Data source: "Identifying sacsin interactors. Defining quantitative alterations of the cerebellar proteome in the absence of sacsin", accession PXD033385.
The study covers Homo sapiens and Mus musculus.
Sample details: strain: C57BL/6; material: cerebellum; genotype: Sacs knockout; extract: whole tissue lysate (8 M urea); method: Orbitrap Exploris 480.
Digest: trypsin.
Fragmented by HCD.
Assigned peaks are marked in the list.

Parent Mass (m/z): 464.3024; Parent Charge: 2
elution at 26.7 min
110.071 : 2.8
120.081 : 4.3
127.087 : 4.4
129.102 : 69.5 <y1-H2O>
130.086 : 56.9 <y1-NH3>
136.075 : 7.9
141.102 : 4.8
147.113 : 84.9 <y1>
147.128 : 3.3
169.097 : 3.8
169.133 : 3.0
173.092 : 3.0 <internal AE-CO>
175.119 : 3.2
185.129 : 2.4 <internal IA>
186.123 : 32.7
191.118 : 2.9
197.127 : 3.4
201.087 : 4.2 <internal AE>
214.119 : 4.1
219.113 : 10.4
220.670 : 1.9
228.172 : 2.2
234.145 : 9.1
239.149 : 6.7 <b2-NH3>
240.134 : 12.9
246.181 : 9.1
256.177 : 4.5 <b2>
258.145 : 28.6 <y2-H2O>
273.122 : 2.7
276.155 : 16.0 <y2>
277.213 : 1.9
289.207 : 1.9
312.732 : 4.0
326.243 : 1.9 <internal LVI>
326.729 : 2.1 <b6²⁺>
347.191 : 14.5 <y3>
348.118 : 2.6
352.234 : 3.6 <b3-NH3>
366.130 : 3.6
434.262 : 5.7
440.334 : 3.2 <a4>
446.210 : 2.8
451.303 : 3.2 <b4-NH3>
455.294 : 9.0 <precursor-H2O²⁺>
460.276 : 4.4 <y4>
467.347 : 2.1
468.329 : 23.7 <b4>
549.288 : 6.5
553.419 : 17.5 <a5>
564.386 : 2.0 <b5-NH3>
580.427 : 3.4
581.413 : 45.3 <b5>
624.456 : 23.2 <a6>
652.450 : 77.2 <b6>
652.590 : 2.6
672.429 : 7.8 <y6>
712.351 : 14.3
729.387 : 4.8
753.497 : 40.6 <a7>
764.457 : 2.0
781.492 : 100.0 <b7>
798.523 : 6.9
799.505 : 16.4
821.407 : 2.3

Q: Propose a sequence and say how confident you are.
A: VRLVIAEK
Probability: 0.99
Alternatives: -